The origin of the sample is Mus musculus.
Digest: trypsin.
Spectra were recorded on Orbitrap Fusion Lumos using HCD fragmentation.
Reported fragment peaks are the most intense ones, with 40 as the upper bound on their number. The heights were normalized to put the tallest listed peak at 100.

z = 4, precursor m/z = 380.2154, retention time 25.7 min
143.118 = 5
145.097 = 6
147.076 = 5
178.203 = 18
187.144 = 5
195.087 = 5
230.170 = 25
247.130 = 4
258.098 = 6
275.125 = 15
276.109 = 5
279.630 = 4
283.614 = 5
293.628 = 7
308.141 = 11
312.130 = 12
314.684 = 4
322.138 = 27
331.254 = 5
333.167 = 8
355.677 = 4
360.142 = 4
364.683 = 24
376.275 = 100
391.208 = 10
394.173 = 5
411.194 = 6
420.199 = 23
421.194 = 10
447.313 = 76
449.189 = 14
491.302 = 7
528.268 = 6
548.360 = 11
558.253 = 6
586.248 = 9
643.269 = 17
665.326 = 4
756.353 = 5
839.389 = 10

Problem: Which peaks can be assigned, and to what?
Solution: {"y1 +K[TMT6plex]": 376.28, "y2 +A": 447.31, "y3 +T": 548.36, "b3 +SSH": 312.13, "b4 +H": 449.19, "b5 +H": 586.25, "b5^2+": 293.63, "b6 +G": 643.27, "b6^2+": 322.14, "b7 +L": 756.35, "b8-H2O": 839.39, "b8-H2O^2+": 420.20, "a2": 147.08, "a4": 421.19, "a5": 558.25, "internal-HG": 195.09, "internal-HH-CO": 247.13, "internal-HH": 275.13, "intact tag": 230.17}

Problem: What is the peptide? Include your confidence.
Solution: SSHHHGLTITAK[TMT6plex]
Assignment confidence: 0.99

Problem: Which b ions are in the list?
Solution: b3, b4, b5, b6 and b7.

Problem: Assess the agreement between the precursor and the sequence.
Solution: Theory gives m/z 380.2151; the error is then +0.8 ppm.

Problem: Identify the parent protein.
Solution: Protein AMBP (Ambp, Q07456), residues 137 to 148.

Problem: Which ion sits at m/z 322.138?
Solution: That's b6^2+ at m/z 322.138, in other words the first 6 residues (SSHHHG), charge 2+.